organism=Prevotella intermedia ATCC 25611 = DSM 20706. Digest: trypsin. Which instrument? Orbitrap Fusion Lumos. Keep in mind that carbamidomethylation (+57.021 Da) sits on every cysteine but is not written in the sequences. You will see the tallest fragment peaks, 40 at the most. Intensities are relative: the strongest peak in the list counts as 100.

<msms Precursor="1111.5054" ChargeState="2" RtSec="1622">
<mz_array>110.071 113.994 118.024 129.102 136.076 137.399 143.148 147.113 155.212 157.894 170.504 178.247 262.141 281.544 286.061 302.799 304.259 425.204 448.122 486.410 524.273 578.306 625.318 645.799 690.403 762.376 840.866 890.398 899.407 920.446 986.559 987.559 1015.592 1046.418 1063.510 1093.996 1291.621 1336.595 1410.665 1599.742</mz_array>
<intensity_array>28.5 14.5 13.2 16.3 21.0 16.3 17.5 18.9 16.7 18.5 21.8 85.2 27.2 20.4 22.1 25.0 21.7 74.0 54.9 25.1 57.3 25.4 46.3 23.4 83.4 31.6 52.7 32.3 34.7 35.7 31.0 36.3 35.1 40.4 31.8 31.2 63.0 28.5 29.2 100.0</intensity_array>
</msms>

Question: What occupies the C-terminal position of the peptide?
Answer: That is lysine (K).

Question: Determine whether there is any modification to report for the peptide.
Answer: Yes, it is modified: methylation on E12.

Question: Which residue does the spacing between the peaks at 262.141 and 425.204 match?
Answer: The spacing comes out at 163.063. That corresponds to tyrosine (Y), residue mass 163.063.

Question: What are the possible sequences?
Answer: YDASSVGNHDIE(me)TGHTVYDK [90%]

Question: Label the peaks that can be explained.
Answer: 110.071 is imm(H), 129.102 is y1-H2O, 136.076 is imm(Y), 147.113 is y1, 262.141 is y2, 425.204 is y3, 524.273 is y4, 625.318 is y5, 762.376 is y6, 840.866 is b16-H2O 2+, 890.398 is b17-H2O 2+, 899.407 is b17 2+, 920.446 is y8, 1046.418 is b10, 1063.510 is y9, 1291.621 is y11, 1410.665 is y12-H2O, 1599.742 is y14

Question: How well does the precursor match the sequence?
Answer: m/z calculated: 1111.5035. Resulting error: +1.8 ppm.

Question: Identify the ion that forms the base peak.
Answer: Ion: y14. m/z: 1599.742. Corresponds to the last 14 residues (GNHDIETGHTVYDK), charge 1+.

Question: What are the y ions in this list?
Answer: y1, y2, y3, y4, y5, y6, y8, y9, y11 and y14.